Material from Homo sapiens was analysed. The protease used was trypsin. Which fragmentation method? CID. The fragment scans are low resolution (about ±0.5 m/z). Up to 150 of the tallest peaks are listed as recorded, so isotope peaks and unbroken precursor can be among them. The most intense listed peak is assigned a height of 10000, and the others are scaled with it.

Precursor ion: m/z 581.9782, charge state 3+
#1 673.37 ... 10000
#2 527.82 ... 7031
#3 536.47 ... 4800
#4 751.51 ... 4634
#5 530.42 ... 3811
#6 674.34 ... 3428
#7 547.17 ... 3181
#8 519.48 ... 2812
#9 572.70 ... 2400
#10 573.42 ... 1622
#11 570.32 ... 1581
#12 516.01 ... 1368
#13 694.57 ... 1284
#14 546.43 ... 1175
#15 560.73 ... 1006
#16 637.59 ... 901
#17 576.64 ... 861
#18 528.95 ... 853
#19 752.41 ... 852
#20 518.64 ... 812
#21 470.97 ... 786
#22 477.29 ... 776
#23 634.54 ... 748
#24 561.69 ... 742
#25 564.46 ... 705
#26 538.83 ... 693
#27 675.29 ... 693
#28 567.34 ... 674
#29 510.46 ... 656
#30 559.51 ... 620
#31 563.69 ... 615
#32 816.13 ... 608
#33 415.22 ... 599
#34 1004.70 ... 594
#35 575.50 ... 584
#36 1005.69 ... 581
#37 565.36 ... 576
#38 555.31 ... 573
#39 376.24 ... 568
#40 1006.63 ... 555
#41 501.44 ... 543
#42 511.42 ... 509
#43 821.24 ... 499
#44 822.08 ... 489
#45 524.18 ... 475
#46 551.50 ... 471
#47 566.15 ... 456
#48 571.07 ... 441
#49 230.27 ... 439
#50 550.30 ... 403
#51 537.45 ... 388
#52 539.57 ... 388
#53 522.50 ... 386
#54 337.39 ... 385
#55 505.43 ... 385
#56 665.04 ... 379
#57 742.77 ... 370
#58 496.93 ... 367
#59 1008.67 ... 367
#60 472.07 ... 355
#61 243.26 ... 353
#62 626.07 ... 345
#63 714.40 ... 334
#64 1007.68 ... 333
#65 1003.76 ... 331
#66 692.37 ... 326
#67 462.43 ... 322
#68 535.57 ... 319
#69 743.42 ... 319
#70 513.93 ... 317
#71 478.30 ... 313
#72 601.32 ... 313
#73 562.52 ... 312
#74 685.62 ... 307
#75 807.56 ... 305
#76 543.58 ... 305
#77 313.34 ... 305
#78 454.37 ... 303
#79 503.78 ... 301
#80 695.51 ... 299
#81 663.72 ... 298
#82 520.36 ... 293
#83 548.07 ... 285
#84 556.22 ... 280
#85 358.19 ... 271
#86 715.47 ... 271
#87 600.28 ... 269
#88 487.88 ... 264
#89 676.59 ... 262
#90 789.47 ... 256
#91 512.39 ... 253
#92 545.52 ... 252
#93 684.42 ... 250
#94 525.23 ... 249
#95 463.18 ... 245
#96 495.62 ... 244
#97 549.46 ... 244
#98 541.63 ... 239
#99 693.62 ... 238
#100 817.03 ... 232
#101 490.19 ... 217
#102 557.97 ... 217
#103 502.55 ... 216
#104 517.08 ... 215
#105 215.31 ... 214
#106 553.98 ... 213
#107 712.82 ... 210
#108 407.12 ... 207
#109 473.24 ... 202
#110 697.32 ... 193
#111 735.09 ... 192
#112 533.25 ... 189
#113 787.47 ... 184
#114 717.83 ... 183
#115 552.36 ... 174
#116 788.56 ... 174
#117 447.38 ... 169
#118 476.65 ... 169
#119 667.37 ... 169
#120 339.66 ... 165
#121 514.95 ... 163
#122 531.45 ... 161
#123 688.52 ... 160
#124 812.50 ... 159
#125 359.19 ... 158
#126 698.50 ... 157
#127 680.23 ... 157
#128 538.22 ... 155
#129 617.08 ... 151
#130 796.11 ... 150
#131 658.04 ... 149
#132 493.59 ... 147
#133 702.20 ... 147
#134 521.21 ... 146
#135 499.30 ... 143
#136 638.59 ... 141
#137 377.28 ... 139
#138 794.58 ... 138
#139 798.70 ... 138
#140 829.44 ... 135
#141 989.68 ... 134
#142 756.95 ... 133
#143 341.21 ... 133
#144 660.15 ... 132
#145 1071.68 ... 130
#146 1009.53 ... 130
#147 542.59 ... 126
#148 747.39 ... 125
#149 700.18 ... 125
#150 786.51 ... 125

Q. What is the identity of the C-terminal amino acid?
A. That is arginine (R).

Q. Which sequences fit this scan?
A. LENNENK[TMT6plex]PVTNSR
P(correct): 0.99

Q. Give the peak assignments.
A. b2 at 243.26, y3 at 376.24, y3 isotope at 377.28, y4 at 477.29, y4 isotope at 478.30, y7++ at 516.01, b7++ at 536.47, y8++ at 572.70, b5 at 600.28, y9++ at 637.59, y6 at 673.37, y6 isotope at 674.34, y10++ at 694.57, b6 at 714.40, y11++ at 751.51